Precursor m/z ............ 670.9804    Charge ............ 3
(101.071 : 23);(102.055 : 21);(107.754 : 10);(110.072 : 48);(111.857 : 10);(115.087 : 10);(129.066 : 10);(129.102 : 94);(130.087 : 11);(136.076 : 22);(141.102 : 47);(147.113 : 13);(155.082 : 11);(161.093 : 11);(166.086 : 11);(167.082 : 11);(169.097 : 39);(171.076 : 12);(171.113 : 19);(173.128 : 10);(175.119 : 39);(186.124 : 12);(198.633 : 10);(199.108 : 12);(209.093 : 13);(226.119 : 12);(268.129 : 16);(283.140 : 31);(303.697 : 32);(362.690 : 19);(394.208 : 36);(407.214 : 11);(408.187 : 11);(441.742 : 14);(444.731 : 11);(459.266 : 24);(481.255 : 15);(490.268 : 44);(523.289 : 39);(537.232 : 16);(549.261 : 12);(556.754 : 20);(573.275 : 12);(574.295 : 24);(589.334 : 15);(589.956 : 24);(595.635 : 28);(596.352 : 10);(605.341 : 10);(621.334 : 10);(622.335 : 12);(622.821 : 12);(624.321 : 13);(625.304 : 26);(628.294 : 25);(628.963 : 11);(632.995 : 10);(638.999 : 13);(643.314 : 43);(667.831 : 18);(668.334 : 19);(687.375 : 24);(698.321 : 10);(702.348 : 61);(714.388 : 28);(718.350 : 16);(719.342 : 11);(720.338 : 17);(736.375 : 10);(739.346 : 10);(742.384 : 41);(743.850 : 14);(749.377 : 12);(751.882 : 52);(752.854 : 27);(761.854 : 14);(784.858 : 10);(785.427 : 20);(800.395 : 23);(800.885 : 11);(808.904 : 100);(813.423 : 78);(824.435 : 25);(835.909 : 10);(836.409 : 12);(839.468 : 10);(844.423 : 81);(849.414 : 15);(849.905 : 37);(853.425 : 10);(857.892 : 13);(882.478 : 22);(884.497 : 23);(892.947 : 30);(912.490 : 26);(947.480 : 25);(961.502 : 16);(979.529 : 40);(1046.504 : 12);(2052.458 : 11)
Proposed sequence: GAPANVS[Phospho]SSDLTGRQEVSR - highly likely
Modified residues: phosphorylation on S7
Precursor error: +1.3 ppm
Matched intensity: 32%
Bond coverage: 8 of 18
Taxon: Homo sapiens
Order not shown by the fragments: G1-A2, N5-S7, S9-D10, L11-Q15, E16-S18
Peak labels: 101.07 (a2) | 102.06 (immonium E) | 129.07 (b2) | 175.12 (y1) | 226.12 (b3) | 283.14 (internal PAN) | 407.21 (y7-H2O++) | 490.27 (y4) | 523.29 (y9++) | 624.32 (y11++) | 628.29 (y17+++) | 667.83 (y12++) | 668.33 (y12++ isotope) | 702.35 (y13-H3PO4++) | 751.88 (y14-H3PO4++) | 808.90 (y15-H3PO4++) | 813.42 (y7-H2O) | 844.42 (y16-H3PO4++) | 857.89 (y15++) | 892.95 (y17-H3PO4++)

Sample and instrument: The sample material stems from Homo sapiens. The sample: material: cultured cells (cell line). The measurements were made on Q Exactive HF.